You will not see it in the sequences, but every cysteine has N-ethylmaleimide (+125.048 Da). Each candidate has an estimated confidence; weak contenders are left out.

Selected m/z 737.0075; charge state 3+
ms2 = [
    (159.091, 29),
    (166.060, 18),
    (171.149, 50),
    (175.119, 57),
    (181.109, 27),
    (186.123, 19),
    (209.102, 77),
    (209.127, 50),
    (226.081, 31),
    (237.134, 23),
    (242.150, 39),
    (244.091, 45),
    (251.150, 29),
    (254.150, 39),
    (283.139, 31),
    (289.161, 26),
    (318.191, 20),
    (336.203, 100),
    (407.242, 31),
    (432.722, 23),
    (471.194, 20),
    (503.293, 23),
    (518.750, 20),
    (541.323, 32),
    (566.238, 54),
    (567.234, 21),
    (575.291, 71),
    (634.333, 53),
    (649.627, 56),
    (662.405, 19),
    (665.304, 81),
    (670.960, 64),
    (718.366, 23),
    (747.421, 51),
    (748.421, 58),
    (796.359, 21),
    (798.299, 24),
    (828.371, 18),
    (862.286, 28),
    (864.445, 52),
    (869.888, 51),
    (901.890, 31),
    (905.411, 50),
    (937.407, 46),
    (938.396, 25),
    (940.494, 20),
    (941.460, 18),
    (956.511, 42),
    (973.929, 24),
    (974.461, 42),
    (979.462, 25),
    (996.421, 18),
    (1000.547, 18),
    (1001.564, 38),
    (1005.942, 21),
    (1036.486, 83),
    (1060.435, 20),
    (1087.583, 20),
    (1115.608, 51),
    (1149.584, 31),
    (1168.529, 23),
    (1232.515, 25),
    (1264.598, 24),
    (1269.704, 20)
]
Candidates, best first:
1. VVHAFDM(ox)EDLGDKAVYCR, confident, 99%
Modifications: oxidation on M7; Elemental formula: C96H145N25O31S2; Theoretical neutral mass: 2207.9980 Da; Precursor mass error: +1.2 ppm; Cleavages seen: 12 of 17; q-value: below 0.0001; Organism: Rattus norvegicus
Assigned peaks: 336.203 [b3], 1036.486 [y8], 665.304 [y4], 575.291 [y9++], 670.960 [y16+++], 175.119 [y1], 566.238 [y3], 864.445 [y6], 869.888 [y14-CH4SO++], 171.149 [a2], 905.411 [y15-CH4SO++], 937.407 [y15++], 1149.584 [y9], 407.242 [b4], 901.890 [y14++], 979.462 [y7], 1264.598 [y10], 432.722 [y6++], 796.359 [y13-CH4SO++], 1005.942 [y16++], 518.750 [y8++], 1060.435 [b9], 318.191 [b3-H2O], 828.371 [y13++]

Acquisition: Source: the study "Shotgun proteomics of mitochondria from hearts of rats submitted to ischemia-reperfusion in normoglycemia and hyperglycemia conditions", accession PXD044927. The analysed material came from Rattus norvegicus. Recorded for this sample: material: cardiac mitochondria; treatment: ex vivo ischemia-reperfusion; medium: hyperglycemic Krebs-Henseleit buffer. The digestion used trypsin. The data come from Q Exactive HF.